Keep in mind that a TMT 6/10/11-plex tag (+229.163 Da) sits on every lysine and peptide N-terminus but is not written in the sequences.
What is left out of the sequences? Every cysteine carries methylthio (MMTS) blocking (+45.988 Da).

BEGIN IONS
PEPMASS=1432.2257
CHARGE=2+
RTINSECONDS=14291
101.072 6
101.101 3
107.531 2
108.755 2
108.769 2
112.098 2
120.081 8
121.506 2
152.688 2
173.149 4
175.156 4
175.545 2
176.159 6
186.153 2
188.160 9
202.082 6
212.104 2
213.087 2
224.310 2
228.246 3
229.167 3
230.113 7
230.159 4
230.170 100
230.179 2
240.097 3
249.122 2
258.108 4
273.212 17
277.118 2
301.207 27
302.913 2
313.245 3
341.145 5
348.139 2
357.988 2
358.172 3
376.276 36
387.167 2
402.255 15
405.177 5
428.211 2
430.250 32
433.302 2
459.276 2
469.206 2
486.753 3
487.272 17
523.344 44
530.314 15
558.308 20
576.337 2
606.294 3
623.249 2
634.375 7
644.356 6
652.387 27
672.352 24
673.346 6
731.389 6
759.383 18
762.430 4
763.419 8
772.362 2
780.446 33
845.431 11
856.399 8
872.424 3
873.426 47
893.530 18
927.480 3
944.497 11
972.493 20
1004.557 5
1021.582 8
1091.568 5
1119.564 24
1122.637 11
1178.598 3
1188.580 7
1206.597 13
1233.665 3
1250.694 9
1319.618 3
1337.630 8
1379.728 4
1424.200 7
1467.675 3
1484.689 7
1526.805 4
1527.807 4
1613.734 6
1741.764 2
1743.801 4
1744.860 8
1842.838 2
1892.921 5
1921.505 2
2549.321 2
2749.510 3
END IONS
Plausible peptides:
#1 AEGANSNVFSMFEQTQIQEFK, 0.99
Precursor mass error: +3.7 ppm | Intensity explained: 84% | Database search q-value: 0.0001 | Source protein: Myosin regulatory light chain 2, ventricular/cardiac muscle isoform (MYL2, Q7M2V4) | Protein positions: 10-30 | Organism: Oryctolagus cuniculus | Observed mass: 2862.437 Da
What each peak is: 376.276 (y1), 523.344 (y2), 652.387 (y3), 780.446 (y4), 893.530 (y5), 1021.582 (y6), 1122.637 (y7), 1250.694 (y8), 1379.728 (y9), 1526.805 (y10), 301.207 (b1), 430.250 (b2), 487.272 (b3), 558.308 (b4), 672.352 (b5), 759.383 (b6), 873.426 (b7), 972.493 (b8), 1119.564 (b9), 1206.597 (b10), 1337.630 (b11), 1613.734 (b13), 1842.838 (b15), 634.375 (y3-H2O), 762.430 (y4-H2O), 763.419 (y4-NH3), 1004.557 (y6-NH3), 1233.665 (y8-NH3), 856.399 (b7-NH3), 1188.580 (b10-H2O), 1319.618 (b11-H2O), 1467.675 (b12-NH3), 273.212 (a1), 402.255 (a2), 459.276 (a3), 530.314 (a4), 644.356 (a5), 731.389 (a6), 845.431 (a7), 944.497 (a8), 1091.568 (a9), 1178.598 (a10), 202.082 (int. NS), 212.104 (int. QT-H2O), 230.113 (int. QT), 240.097 (int. EQ-H2O), 249.122 (int. FE-CO), 258.108 (int. EQ), 277.118 (int. FE), 358.172 (int. QTQ), 387.167 (int. FEQ-H2O), 405.177 (int. FEQ), 101.072 (imm(Q)), 120.081 (imm(F)), 230.170 (tag ion), 1527.807 (y10 iso1)

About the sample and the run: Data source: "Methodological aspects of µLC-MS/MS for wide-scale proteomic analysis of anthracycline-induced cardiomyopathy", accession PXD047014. Sample species: Oryctolagus cuniculus. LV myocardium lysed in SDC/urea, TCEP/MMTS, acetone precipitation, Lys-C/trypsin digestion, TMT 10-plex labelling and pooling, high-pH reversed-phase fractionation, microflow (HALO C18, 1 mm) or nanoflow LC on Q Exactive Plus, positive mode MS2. Sample conditions: strain: New Zealand White; material: left ventricular myocardium; tmt channels: daunorubicin-treated and saline control, 3 animals each. Protein digestion was performed with trypsin. The data were collected using HCD fragmentation.